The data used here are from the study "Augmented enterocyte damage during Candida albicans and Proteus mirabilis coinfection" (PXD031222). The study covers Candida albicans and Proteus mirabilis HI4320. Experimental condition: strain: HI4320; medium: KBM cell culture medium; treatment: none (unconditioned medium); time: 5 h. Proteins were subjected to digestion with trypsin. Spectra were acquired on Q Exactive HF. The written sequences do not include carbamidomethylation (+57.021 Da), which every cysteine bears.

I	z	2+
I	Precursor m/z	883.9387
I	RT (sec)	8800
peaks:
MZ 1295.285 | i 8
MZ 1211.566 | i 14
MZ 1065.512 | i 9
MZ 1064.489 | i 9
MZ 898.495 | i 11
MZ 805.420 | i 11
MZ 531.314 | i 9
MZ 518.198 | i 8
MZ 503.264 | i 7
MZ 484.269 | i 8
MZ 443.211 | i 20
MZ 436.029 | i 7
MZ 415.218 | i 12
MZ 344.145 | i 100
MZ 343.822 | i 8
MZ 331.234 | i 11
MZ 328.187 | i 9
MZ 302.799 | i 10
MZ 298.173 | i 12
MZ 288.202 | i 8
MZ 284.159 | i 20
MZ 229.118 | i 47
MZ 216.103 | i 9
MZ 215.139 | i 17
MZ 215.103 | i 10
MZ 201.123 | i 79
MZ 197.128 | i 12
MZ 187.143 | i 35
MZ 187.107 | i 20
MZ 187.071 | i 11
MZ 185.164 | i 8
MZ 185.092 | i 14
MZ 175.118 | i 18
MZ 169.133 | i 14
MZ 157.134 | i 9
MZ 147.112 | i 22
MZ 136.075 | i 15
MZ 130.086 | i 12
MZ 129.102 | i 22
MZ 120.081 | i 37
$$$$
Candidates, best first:
* DIDVLFTDSTEAEAIK	probable, 90%
Mods: none | Elemental formula: C77H123N17O30 | Error: +0.4 ppm | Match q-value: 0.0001 | Source protein: UDP-glucose 6-dehydrogenase (ugd, B4F145) | Observed mass: 1765.863 Da | Residues whose order the peaks leave open: D1-I2, L5-E11, A12-E13, A14-I15
Labelled peaks: 147.11 (y1) | 331.23 (y3) | 531.31 (y5) | 229.12 (b2) | 344.15 (b3) | 443.21 (b4) | 129.10 (y1-H2O) | 130.09 (y1-NH3) | 201.12 (a2) | 415.22 (a4) | 187.11 (int. DV-CO) | 215.10 (int. DV) | 328.19 (int. IDV) | 120.08 (Imm-F)